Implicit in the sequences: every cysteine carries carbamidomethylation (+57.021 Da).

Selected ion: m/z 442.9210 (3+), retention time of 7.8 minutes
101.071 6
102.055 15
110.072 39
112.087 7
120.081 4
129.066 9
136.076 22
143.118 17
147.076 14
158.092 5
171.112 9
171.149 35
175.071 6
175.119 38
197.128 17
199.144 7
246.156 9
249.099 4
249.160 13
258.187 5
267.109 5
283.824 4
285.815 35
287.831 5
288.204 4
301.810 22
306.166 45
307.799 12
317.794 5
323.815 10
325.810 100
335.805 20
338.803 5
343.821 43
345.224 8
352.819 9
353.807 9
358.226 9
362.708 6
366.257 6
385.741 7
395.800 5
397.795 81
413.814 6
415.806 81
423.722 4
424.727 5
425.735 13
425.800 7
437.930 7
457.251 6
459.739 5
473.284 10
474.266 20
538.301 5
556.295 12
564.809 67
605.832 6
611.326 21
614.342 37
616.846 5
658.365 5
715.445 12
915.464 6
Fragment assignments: Imm-Q at 101.07 | Imm-E at 102.06 | Imm-R-NH3 at 112.09 | y1-NH3 at 158.09 | a2 at 171.15 | y1 at 175.12 | b2 at 199.14 | y2 at 246.16 | y4 at 473.28 | y10-NH3++ at 556.30 | y10++ at 564.81 | y11-NH3++ at 605.83 | y11++ at 614.34 | y6 at 658.37 | y8 at 915.46
Interpretation: VVGK[Dimethyl]EQGQNLAR (confidence 85%)
Modified residues: dimethylation on K4
Formula: C56H99N19O18
Monoisotopic mass: 1325.7415 Da
Mass error: -0.3 ppm
Intensity explained: 25%
Cleavages seen: 7 of 11
Stretches of unproven order: G3-K4, E5-Q6, G7-Q8, N9-L10

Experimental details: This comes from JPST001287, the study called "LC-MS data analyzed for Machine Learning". The sample originates from Mus musculus. Experimental condition: strain: C57BL/6; material: liver; health: healthy adult male; extract: tryptic and Lys-C peptides; mix: light and heavy dimethyl-labelled liver digest 1:1. Protein digestion was performed with trypsin. Acquisition was done on Q Exactive.